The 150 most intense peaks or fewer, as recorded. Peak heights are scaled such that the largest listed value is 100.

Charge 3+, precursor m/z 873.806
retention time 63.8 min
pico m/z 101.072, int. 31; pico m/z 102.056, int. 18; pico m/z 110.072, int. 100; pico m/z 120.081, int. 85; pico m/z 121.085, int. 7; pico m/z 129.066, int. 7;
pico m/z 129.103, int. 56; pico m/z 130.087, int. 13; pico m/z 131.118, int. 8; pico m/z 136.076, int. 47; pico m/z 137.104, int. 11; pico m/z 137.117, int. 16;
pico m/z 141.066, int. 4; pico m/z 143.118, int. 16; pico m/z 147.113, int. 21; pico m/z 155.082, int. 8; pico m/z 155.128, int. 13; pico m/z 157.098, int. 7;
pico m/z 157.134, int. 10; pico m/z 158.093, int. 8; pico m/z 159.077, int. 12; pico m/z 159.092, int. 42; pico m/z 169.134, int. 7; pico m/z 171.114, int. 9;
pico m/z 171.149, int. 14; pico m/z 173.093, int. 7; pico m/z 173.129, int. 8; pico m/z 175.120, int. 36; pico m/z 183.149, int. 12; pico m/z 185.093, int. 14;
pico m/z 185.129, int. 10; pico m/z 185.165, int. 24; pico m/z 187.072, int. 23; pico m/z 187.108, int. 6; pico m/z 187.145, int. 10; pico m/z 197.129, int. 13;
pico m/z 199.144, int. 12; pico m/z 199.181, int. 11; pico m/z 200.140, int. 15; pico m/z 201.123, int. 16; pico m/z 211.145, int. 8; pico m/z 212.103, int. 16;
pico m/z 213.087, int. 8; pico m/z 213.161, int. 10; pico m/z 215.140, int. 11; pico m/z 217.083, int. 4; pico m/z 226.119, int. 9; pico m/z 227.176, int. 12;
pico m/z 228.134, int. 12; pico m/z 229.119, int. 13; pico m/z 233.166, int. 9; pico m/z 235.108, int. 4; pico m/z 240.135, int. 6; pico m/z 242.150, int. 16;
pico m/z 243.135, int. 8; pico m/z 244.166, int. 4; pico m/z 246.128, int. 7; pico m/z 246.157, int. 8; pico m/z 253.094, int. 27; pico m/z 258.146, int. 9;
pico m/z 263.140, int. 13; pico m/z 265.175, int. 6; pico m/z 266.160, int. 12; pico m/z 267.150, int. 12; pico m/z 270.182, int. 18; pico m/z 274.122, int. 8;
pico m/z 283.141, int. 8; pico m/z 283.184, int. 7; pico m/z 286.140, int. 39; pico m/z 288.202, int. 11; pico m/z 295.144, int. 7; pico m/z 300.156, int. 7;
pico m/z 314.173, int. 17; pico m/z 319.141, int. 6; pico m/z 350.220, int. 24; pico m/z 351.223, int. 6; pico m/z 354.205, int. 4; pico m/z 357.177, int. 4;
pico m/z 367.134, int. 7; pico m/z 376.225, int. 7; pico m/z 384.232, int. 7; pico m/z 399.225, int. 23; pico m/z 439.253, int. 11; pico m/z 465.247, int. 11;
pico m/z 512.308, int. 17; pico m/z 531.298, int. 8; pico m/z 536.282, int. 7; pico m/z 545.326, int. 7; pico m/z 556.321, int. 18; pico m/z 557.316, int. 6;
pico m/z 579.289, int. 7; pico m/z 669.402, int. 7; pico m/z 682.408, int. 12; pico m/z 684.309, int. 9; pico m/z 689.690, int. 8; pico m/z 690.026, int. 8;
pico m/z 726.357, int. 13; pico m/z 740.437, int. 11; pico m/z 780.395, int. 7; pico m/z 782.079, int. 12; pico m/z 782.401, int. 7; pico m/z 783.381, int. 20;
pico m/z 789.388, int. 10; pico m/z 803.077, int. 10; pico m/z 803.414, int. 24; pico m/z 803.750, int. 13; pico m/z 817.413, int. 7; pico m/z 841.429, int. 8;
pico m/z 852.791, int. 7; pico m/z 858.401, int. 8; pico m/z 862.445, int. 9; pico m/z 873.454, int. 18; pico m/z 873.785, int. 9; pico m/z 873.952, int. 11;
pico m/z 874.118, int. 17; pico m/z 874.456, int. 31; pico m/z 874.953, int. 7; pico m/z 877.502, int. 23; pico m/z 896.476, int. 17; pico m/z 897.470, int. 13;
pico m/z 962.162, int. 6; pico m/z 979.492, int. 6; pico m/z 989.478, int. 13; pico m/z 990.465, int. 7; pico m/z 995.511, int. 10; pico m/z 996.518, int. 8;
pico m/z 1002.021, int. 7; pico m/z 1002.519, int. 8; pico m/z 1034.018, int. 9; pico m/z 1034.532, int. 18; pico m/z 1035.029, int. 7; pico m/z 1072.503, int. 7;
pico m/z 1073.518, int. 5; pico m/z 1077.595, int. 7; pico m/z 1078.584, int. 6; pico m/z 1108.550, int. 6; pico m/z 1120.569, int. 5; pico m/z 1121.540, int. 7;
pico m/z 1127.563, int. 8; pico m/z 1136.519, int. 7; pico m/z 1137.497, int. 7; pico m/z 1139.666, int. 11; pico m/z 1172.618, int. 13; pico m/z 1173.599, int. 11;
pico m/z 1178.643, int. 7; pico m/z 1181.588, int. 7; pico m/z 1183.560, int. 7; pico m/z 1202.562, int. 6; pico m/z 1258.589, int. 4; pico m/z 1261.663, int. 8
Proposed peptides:
1. VIHDNFGIVEGLM(ox)TTVHAITATQK(+8) (probable)
Share of listed intensity explained: 37%
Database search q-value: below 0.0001
Protein: Glyceraldehyde-3-phosphate dehydrogenase (GAPDH, P04406)
Neutral mass: 2618.396 Da
Order not shown by the fragments: V1-I2, E10-G11, L12-M13, T15-V16
Matched peaks: 101.072 immonium Q; 102.056 immonium E; 110.072 immonium H; 120.081 immonium F; 121.085 immonium F M+1; 137.117 y1-H2O+; 155.128 y1+; 185.165 a2+; 213.161 b2+; 228.134 y4++; 265.175 y2-H2O+; 266.160 y2-NH3+; 270.182 GIV internal; 283.184 y2+; 286.140 VEG internal; 300.156 EGL internal; 319.141 NFG internal; 350.220 b3+; 351.223 b3+ M+1; 367.134 HDN internal; 384.232 y3+; 399.225 GIVE internal; 439.253 y8++; 465.247 b4+; 556.321 y5+; 579.289 b5+; 669.402 y6+; 726.357 b6+; 740.437 y7+; 783.381 b7+; 803.077 y22+++; 803.414 y22+++ M+1; 803.750 y22+++ M+2; 862.445 y16++; 877.502 y8+; 896.476 b8+; 995.511 b9+; 996.518 b9+ M+1; 1077.595 y10+; 1178.643 y11+; 1181.588 b11+

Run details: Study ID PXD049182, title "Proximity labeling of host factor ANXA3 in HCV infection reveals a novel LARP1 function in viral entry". The sample: organism: Homo sapiens; hepatitis C virus; strain: Huh7.5; material: cell lysate streptavidin pull-down; extract: biotinylated proteins, streptavidin enrichment, in-gel trypsin digest. The proteins were cleaved with trypsin. Acquisition: HCD on Q Exactive.